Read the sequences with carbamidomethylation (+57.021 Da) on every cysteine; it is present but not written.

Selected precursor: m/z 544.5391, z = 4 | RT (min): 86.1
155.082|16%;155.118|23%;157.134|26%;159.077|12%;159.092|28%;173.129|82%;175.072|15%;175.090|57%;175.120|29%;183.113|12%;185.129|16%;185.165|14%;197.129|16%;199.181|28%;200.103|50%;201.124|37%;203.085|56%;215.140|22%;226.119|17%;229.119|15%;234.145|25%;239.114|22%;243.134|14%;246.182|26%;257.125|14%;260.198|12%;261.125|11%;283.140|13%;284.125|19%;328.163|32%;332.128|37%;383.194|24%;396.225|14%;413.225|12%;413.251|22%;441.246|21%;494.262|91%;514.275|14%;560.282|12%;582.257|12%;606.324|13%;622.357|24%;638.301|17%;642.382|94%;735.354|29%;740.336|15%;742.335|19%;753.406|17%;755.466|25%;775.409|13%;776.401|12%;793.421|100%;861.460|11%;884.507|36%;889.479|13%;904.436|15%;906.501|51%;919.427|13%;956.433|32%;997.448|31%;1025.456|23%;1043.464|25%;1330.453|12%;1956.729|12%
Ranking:
- LSSSITHEVDSILGNKPYSK, 0.90
Modifications: none; Mass error: +2.5 ppm; Cleavages seen: 6 of 19; From protein: Voltage-gated potassium channel subunit beta-1 (kcnab2a, A0A8P4KAZ2); Taxon: Dicentrarchus labrax
Annotated peaks: 234.145 y2 +SK | 494.262 y4 +PY | 622.357 y5 +K | 793.421 y7 +GN | 906.501 y8 +L | 201.124 b2 +LS | 775.409 y7-H2O | 776.401 y7-NH3 | 889.479 y8-NH3 | 183.113 b2-H2O | 173.129 a2 | 413.251 int(LGNK)

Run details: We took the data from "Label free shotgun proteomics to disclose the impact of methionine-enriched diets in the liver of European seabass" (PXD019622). The sample was prepared from Dicentrarchus labrax. Conditions of this sample: material: liver; time: 85 days of feeding. The proteins were cleaved with trypsin. These spectra were measured on Q Exactive.